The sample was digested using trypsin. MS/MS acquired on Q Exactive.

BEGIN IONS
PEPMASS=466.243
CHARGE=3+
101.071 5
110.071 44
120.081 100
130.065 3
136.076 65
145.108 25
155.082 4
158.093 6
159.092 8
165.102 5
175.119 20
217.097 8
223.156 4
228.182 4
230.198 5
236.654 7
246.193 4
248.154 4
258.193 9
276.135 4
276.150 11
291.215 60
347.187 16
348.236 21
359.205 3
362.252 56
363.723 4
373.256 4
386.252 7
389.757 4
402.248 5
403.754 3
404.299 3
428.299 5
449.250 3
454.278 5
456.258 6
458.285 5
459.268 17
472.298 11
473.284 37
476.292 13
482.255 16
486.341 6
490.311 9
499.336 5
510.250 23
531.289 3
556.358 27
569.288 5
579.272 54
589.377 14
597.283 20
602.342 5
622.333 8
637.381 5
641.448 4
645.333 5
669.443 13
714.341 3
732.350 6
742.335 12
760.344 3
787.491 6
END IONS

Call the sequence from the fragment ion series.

The precursor ion (m/z 466.243, charge 3+) has a neutral mass of 1395.707 Da.

With water plus a proton (19.018) as the starting point, the y ladder from the C-terminus reads:
y1 291.215: +272.197 = K(+144.10)
y2 362.252: +71.037 = A
y3 490.311: +128.059 = Q
y4 637.381: +147.070 = F
Going from the last y ion to the whole peptide (MH+): 759.33 = a stretch of undetermined residues

b series, N-terminal end first, starting from the mass of a proton (1.007):
b1 276.150: +275.143 = M with the terminal +144.10
b2 347.187: +71.037 = A
b3 510.250: +163.063 = Y
b4 597.283: +87.033 = S
b5 760.344: +163.061 = Y

Spectrum assigned to (itraq4)-MAYSYFQAK(itraq4) (calc. 1395.710 Da).

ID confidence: 0.99
Annotated peaks: 101.07 = Imm-Q, 120.08 = Imm-F, 136.08 = Imm-Y, 145.11 = cleaved tag, 248.15 = a1+, 276.14 = internal-FQ, 276.15 = b1+, 291.22 = y1+, 347.19 = b2+, 362.25 = y2+, 472.30 = y3-H2O+, 473.28 = y3-NH3+, 482.26 = a3+, 490.31 = y3+, 510.25 = b3+, 569.29 = a4+, 579.27 = b4-H2O+, 597.28 = b4+, 637.38 = y4+, 732.35 = a5+, 742.34 = b5-H2O+, 760.34 = b5+